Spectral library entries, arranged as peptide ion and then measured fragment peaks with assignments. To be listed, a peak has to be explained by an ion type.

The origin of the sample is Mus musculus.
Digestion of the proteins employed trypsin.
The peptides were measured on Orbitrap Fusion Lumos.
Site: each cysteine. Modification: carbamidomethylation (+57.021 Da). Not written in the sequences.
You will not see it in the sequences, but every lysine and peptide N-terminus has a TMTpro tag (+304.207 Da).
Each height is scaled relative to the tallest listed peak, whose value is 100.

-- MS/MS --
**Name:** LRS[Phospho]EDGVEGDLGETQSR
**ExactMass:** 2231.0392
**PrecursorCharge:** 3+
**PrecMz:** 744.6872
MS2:
(158.092, 7) = y1-NH3
(175.119, 19) = y1
(287.703, 13) = b2++
(305.214, 10) = tag ion
(322.215, 14) = b3-H3PO4++
(371.203, 9) = b3++
(386.735, 15) = b4-H3PO4++
(418.298, 10) = b1
(472.759, 7) = b6-H3PO4++
(491.257, 31) = y4
(521.748, 12) = b6++
(571.282, 10) = b7++
(586.815, 13) = b8-H3PO4++
(620.300, 8) = y5
(635.803, 7) = b8++
(677.321, 38) = y6
(721.828, 21) = b10++
(738.684, 11) = precursor-H2O+++
(790.405, 86) = y7
(822.413, 8) = b13-H3PO4++
(887.490, 48) = b5-H3PO4
(905.432, 11) = y8
(962.453, 49) = y9
(985.467, 47) = b5
(1073.484, 14) = y10-H2O
(1091.495, 38) = y10
(1229.575, 13) = y12-H2O
(1247.585, 100) = y12
(1362.612, 13) = y13
(1491.656, 8) = y14
(1560.678, 8) = y15-H3PO4
Reliability: 99%

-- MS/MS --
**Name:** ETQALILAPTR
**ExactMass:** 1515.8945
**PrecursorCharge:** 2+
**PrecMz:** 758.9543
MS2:
(175.119, 17) = y1
(259.140, 3) = y2-NH3
(305.214, 17) = tag ion
(356.193, 8) = y3-NH3
(373.219, 10) = y3
(406.262, 9) = a1
(427.230, 4) = y4-NH3
(434.256, 8) = b1
(444.257, 5) = y4
(557.341, 3) = y5
(663.362, 6) = b3
(670.425, 4) = y6
(734.399, 14) = b4
(783.507, 3) = y7
(847.484, 19) = b5
(854.545, 5) = y8
(960.568, 13) = b6
(982.604, 6) = y9
(1073.654, 7) = b7
(1083.651, 18) = y10
(1516.901, 100) = precursor
Reliability: 99%

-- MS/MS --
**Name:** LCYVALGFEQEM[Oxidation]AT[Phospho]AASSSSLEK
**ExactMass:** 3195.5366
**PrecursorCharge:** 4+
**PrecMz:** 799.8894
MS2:
(120.081, 18) = imm(F)
(136.076, 39) = imm(Y)
(305.214, 15) = tag ion
(390.303, 5) = a1
(418.298, 34) = b1
(451.320, 74) = y1
(550.335, 6) = a2
(562.351, 14) = y2-H2O
(578.329, 73) = b2
(580.362, 72) = y2
(693.446, 22) = y3
(713.397, 18) = a3
(741.392, 100) = b3
(780.479, 19) = y4
(812.465, 15) = a4
(840.460, 65) = b4
(867.510, 17) = y5
(911.497, 68) = b5
(954.541, 5) = y6
(1024.581, 10) = b6
(1041.574, 9) = y7
(1995.886, 19) = b14-H2O
(2013.907, 14) = b14
(2056.930, 6) = a15
(2084.929, 7) = b15
(2154.945, 6) = y17-H2O
(2172.961, 9) = y17
(2286.038, 5) = y18
(2486.090, 7) = b20-H2O
Reliability: 90%
Could also be: LCYVALGFEQEM[Oxidation]ATAAS[Phospho]SSSLEK, probability 5%